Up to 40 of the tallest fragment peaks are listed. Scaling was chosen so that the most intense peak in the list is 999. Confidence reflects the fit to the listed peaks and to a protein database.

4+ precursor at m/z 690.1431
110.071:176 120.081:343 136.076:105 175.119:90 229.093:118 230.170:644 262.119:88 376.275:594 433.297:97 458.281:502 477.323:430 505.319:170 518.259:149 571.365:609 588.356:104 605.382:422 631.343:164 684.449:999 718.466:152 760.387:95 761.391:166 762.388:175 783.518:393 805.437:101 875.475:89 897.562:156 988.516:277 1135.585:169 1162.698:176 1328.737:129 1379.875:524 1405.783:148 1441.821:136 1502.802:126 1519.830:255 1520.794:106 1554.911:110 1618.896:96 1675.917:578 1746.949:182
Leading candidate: [TMT6plex]-LDILVNNAGVNNEK[TMT6plex]NWEK[TMT6plex] [firm, 99%]
Calculated mass: 2756.5430 Da
Explained intensity: 58%
From protein: 15-hydroxyprostaglandin dehydrogenase [NAD(+)] (HPGD, P15428)
Position in protein: 85-102
Precursor neutral mass: 2756.543 Da
Stretches of unproven order: L1-D2, N12-E13, N15-W16
Interpreted peaks: 229.093 (NN internal), 230.170 (tag ion), 376.275 (y1), 458.281 (b2), 505.319 (y2), 571.365 (b3), 684.449 (b4), 783.518 (b5), 805.437 (y4), 897.562 (b6), 1162.698 (y5), 1405.783 (y7), 1502.802 (y8-NH3), 1519.830 (y8), 1618.896 (y9), 1675.917 (y10), 1746.949 (y11)

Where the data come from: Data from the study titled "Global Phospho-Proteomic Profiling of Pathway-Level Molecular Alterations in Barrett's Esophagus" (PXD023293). organism=Homo sapiens. Biopsies lysed in 8 M urea, homogenized, reduced/alkylated, trypsin digested, TMT-11plex labelled and pooled; offline reverse-phase fractionation (discovery cohort); TiO2 phosphopeptide enrichment; Easy nLC 1200 nanoflow LC on Q Exactive HF-X, HCD; MaxQuant search. Sample conditions: material: esophageal biopsy; multiplexed: Barrett's esophagus, paired adjacent normal and non-Barrett's control biopsies. Digestion: trypsin. Instrument: Q Exactive HF-X. Peaks come from MaxQuant's processed lists, in which most multiply charged fragments are given as 1+.